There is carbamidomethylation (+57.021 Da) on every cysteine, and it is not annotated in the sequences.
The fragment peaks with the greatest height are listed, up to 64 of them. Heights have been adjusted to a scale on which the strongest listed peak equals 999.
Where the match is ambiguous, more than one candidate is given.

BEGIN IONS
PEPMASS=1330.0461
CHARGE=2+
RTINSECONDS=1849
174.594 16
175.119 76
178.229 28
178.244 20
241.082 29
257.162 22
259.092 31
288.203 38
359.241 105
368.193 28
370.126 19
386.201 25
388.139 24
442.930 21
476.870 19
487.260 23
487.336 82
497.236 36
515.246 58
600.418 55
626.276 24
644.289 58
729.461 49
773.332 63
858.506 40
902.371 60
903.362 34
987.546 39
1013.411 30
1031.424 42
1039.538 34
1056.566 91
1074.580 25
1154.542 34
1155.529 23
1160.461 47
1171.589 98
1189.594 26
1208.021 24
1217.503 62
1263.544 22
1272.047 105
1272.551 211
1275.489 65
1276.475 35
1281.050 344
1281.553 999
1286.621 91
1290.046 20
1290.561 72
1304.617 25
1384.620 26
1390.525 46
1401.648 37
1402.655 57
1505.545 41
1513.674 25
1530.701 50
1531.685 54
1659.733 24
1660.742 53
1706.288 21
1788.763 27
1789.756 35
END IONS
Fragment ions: y1 +R at 175.119 | y2 +I at 288.203 | y3 +A at 359.241 | y4 +K at 487.336 | y5 +I at 600.418 | y6 +E at 729.461 | y7 +E at 858.506 | y8 +E at 987.546 | y9 +S[Phospho] at 1154.542 | b3 +KGA at 257.162 | b4 +E at 386.201 | b5 +E at 515.246 | b6 +E at 644.289 | b7 +E at 773.332 | b8 +E at 902.371 | b9 +E at 1031.424 | b10 +E at 1160.461 | b11 +D at 1275.489 | b12 +D at 1390.525 | b13 +D at 1505.545 | y9-H3PO4 at 1056.566 | y10-H3PO4 at 1171.589 | y11-H3PO4 at 1286.621 | y12-H3PO4 at 1401.648 | y13-H3PO4 at 1530.701 | y14-H3PO4 at 1659.733 | y15-H3PO4 at 1788.763 | b4-H2O at 368.193 | b5-H2O at 497.236 | b6-H2O at 626.276 | b9-H2O at 1013.411 | p-H3PO4²⁺ at 1281.050 | int(EE-H2O) at 241.082 | int(EE) at 259.092 | int(EEE-H2O) at 370.126 | int(EEE) at 388.139 | p-H3PO4²⁺ isotope at 1281.553 | y12-H3PO4 isotope at 1402.655 | y15-H3PO4 isotope at 1789.756
Top hit: KGAEEEEEEEDDDS[Phospho]EEEIKAIR
Probability correct: 99%
Modifications: phosphorylation on S14
Formula: C103H164N27O53P
Precursor mass error: +2.7 ppm
Bond coverage: 19 of 21
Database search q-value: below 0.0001
Protein match: Dematin (Dmtn, Q9WV69)
Observed mass: 2658.078 Da

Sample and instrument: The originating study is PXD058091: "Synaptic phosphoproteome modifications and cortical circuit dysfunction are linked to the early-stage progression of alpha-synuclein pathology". The sample was sourced from Mus musculus. Conditions of this sample: strain: C57; material: sensorimotor cortex homogenate; treatment: monomeric alpha-synuclein (control); time: 3 months post-injection; extract: phosphopeptide enrichment (PolyMAC). Proteolysis was carried out with trypsin. Data were collected with HCD fragmentation on Orbitrap Fusion Lumos.